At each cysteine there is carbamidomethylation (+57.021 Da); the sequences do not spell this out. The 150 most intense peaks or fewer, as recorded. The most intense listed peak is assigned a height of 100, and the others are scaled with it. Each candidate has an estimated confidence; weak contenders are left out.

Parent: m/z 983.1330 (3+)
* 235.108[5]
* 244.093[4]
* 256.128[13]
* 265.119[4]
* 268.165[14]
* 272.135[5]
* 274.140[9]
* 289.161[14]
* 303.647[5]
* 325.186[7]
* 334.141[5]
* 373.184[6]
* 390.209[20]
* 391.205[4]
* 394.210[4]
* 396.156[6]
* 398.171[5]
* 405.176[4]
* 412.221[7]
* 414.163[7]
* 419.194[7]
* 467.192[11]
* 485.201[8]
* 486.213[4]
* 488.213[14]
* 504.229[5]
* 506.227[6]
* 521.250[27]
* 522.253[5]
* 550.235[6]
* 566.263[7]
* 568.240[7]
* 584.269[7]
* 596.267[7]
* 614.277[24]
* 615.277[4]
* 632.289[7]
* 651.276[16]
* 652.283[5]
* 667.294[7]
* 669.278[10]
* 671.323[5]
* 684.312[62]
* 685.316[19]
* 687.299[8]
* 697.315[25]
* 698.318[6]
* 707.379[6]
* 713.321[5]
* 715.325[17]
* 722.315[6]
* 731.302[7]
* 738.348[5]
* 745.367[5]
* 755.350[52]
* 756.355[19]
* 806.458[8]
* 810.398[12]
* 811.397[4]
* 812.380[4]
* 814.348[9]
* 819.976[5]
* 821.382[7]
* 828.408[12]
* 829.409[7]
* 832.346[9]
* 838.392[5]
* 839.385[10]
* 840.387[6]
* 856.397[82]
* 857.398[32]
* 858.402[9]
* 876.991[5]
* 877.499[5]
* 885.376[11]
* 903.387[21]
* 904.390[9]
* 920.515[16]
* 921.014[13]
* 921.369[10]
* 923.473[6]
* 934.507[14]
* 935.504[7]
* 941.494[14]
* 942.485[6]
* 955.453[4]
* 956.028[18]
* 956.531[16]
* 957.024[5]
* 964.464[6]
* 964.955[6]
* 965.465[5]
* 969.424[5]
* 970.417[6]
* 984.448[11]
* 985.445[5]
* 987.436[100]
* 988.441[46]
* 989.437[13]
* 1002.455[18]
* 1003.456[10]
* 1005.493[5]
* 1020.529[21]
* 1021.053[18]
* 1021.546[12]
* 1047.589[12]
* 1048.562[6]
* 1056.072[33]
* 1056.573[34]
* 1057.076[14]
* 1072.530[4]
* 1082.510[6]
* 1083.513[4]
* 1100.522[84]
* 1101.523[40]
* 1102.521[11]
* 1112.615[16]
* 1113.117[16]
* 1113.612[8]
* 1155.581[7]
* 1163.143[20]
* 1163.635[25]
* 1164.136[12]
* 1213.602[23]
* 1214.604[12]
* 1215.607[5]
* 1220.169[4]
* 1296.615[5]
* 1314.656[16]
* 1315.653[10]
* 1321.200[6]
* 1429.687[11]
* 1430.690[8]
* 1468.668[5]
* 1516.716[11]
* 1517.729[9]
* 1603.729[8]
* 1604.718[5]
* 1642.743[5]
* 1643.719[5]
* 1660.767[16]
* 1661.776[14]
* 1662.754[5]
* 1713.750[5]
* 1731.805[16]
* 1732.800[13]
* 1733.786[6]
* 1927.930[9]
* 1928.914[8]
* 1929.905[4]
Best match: TATYSYYAVPVAGSSDTLLMTAYMTNR - firm
Modified residues: none | Cleavages seen: 18 of 26 | Species: Streptococcus mutans | Order taken from the database: T1-T3, Y4-Y6, Y7-V9, P10-V11, N26-R27
Assigned peaks: 235.108 (int(YA)); 256.128 (b3-H2O); 265.119 (int(TY)); 268.165 (int(AVP)); 272.135 (y2-NH3); 274.140 (b3); 289.161 (y2); 325.186 (int(PVAG)); 373.184 (y3-NH3); 390.209 (y3); 396.156 (int(YMT)); 398.171 (int(YYA)); 412.221 (int(PVAGS)); 414.163 (int(YSY)); 419.194 (b4-H2O); 485.201 (int(SYYA)); 504.229 (y4-NH3); 506.227 (b5-H2O); 521.250 (y4); 522.253 (y4 isotope); 667.294 (y5-NH3); 684.312 (y5); 685.316 (y5 isotope); 687.299 (b6); 755.350 (y6); 756.355 (y6 isotope); 832.346 (b7-H2O); 838.392 (y7-H2O); 856.397 (y7); 857.398 (y7 isotope); 858.402 (y7 2nd isotope); 903.387 (b8-H2O); 904.390 (b8-H2O isotope); 955.453 (y18-H2O^2+); 964.464 (y18^2+); 969.424 (y8-H2O); 970.417 (y8-NH3); 987.436 (y8); 988.441 (y8 isotope); 989.437 (y8 2nd isotope); 1002.455 (b9-H2O); 1003.456 (b9-H2O isotope); 1005.493 (y19-NH3^2+); 1082.510 (y9-H2O); 1083.513 (y9-H2O isotope); 1100.522 (y9); 1101.523 (y9 isotope); 1102.521 (y9 2nd isotope); 1213.602 (y10); 1214.604 (y10 isotope); 1215.607 (y10 2nd isotope); 1314.656 (y11); 1315.653 (y11 isotope); 1429.687 (y12); 1430.690 (y12 isotope); 1516.716 (y13); 1517.729 (y13 isotope); 1603.729 (y14); 1604.718 (y14 isotope); 1642.743 (y15-H2O); 1660.767 (y15); 1661.776 (y15 isotope); 1731.805 (y16); 1732.800 (y16 isotope); 1927.930 (y18)

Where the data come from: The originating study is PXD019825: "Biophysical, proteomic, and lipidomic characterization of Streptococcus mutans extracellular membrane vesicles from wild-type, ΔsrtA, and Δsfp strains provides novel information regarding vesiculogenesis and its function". The sample originates from Streptococcus mutans serotype C. Experimental condition: material: cytoplasmic membrane; medium: Terleckyj defined medium; genotype: sfp deletion. Digestion was done with trypsin. Instrument: Q Exactive HF.